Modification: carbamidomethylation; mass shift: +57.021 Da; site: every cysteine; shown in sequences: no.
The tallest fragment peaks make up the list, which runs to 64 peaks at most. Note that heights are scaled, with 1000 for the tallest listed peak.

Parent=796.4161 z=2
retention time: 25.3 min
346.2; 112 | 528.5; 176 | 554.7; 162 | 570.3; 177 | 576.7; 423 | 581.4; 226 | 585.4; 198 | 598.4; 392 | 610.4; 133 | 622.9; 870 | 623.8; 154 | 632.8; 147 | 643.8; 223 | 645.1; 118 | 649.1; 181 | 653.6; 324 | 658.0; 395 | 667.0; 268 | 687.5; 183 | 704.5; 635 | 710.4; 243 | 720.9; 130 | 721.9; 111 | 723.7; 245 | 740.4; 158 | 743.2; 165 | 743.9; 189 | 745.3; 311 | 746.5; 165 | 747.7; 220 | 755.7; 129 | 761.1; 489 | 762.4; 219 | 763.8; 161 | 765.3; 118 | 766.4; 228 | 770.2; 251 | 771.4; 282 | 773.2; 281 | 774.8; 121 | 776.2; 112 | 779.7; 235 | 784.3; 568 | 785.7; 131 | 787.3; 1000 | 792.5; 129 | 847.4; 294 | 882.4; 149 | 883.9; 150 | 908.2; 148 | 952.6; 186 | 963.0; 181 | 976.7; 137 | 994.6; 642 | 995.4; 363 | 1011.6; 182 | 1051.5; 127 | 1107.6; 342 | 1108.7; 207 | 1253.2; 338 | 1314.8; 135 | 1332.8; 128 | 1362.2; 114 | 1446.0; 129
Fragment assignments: y5+ at 581.4; y6+ at 710.4; y7+ at 847.4; y8+ at 994.6; y9+ at 1107.6; y10++ at 622.9; y11++ at 704.5; b5+ at 598.4; b6+ at 745.3; b7+ at 882.4; b8+ at 1011.6; b11+ at 1332.8; b11-H2O+ at 1314.8; a5+ at 570.3; p-H2O++ at 787.3; b6+ iso1 at 746.5; y8+ iso1 at 995.4; y9+ iso1 at 1108.7
Ranking:
1. IAYHLFHEGTYLK	99%
Modifications: none | Formula: C77H110N18O19 | Monoisotopic mass: 1590.8195 Da | Precursor mass error: -1.1 ppm | Intensity explained: 41%

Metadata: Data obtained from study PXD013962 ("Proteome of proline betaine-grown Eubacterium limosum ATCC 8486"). The sample under study is from Eubacterium limosum. The study asks which enzymes let the human gut acetogen Eubacterium limosum demethylate proline betaine to N-methyl proline. Cells grown on defined medium with proline betaine were profiled by proteomics, and the proteomes were compared with lactate-grown cells to find the proline betaine:tetrahydrofolate methyltransferase system. Conditions of this sample: strain: ATCC 8486; material: cells; medium: defined medium with 50 mM proline betaine; treatment: growth substrate proline betaine. Digestion of the proteins employed trypsin. Acquisition was done on Orbitrap Fusion. Fragments were measured at unit resolution, so match them within 0.5 m/z.